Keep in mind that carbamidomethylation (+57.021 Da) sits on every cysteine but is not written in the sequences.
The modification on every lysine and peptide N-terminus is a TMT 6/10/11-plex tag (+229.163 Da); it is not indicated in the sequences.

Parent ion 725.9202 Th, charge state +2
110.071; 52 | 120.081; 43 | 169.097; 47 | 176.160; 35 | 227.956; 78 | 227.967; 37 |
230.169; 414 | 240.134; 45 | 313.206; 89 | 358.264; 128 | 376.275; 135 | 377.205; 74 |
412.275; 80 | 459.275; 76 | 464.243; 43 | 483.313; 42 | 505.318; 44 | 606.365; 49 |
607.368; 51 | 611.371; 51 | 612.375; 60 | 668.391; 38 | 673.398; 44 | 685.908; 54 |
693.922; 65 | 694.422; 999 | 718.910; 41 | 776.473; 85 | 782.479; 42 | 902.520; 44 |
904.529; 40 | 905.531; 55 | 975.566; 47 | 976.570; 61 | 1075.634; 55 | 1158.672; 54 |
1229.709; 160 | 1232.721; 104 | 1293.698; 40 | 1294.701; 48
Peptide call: M[Oxidation]VAQGLTEK
Match probability: 0.90
PTMs: oxidation on M1; Theoretical neutral mass: 1449.8267 Da; Matched intensity: 35%; Bonds covered: 7 of 8; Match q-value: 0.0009; Neutral mass: 1449.826 Da; Residues whose order the peaks leave open: G5-L6
Peaks accounted for: 230.169 tag ion | 358.264 y1-H2O | 376.275 y1 | 377.205 b1 | 412.275 b2-CH4SO | 483.313 b3-CH4SO | 505.318 y2 | 606.365 y3 | 611.371 b4-CH4SO | 668.391 b5-CH4SO | 693.922 parent-CH4SO^2 | 776.473 y5 | 904.529 y6 | 975.566 y7

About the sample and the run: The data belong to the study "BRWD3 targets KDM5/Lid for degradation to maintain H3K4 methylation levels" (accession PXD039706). Sample origin: Drosophila melanogaster. The protease used was trypsin. Instrument used: Orbitrap Fusion. Fragmentation used: HCD.